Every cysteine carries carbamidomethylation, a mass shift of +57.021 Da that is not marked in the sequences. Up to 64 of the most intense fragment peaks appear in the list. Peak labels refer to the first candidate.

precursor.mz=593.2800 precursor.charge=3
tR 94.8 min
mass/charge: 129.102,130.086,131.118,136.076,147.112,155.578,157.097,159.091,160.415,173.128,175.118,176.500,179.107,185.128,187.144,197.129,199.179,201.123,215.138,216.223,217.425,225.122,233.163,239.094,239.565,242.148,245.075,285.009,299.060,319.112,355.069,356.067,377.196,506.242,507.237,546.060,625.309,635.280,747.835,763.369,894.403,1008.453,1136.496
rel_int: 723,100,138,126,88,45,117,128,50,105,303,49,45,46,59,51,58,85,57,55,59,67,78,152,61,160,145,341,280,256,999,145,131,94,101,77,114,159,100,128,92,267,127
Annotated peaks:
- y1, 175.118
- y3, 377.196
- y4, 506.242
- y5, 635.280
- y6, 763.369
- y7, 894.403
- y8, 1008.453
- y9, 1136.496
- y10++, 625.309
- b1, 157.097
- a1, 129.102
Assignment: [+43.0058]-LQDEIQNMKEEMAR
Confidence: very strong, 99%
Also possible: -
Modifications: carbamylation on the N-terminus | Molecular formula: C71H120N22O27S2 | Theoretical neutral mass: 1776.8135 Da | Precursor mass error: +2.6 ppm | Matched intensity: 34% | Protein match: Vimentin (VIM, P08670) | Precursor neutral mass: 1776.818 Da

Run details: The sample comes from Homo sapiens. Experimental condition: material: cultured cells; fraction: HILIC fraction 10. Cleaved with trypsin. The data were collected using HCD fragmentation.